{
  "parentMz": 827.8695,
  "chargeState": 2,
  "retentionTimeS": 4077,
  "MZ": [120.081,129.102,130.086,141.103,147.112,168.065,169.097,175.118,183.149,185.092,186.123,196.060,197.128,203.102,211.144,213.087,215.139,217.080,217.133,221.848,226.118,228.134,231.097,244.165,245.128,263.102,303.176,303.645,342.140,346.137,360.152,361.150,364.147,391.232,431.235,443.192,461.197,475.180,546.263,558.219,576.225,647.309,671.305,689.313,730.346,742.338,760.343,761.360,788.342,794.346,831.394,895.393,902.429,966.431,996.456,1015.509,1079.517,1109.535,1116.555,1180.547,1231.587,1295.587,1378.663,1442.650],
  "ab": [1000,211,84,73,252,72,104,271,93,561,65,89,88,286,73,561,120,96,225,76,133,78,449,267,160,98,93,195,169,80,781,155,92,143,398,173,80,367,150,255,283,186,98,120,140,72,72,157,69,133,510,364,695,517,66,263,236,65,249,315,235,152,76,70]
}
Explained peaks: F immonium at 120.081, y1 at 175.118, a2 at 185.092, internal TL-18 at 197.128, b2 at 213.087, internal TL at 215.139, internal DT at 217.080, internal PF-28 at 217.133, internal PF at 245.128, internal FD at 263.102, y2 at 303.176, b3-18 at 342.140, internal FDT-18 at 346.137, b3 at 360.152, internal FDT at 364.147, y3 at 431.235, b4 at 475.180, y4 at 546.263, b5-18 at 558.219, b5 at 576.225, y5 at 647.309, b6-18 at 671.305, b6 at 689.313, y6-64 at 730.346, b7-18 at 742.338, b7 at 760.343, y13-18^2 at 761.360, y6 at 794.346, y7-64 at 831.394, y7 at 895.393, y8-64 at 902.429, y8 at 966.431, y9-64 at 1015.509, y9 at 1079.517, y10-64 at 1116.555, y10 at 1180.547, y11-64 at 1231.587, y11 at 1295.587, y12-64 at 1378.663, y12 at 1442.650
Ranking:
- DPFDTLATM[Oxidation]TDQQR (confident, 99%)
Modifications: oxidation on M9; Calculated monoisotopic mass: 1653.7305 Da; Cleavages seen: 12 of 13; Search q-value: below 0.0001; Source protein: Zinc finger RNA-binding protein (ZFR, Q96KR1); Residues: 994-1007; Protein's organism: Homo sapiens; Neutral mass: 1653.724 Da; Stretches of unproven order: D1-P2

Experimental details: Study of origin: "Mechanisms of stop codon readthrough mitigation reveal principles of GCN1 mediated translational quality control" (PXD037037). Species in the dataset: Caenorhabditis elegans and Homo sapiens. Digestion protease: trypsin. Measured on Q Exactive HF (HCD).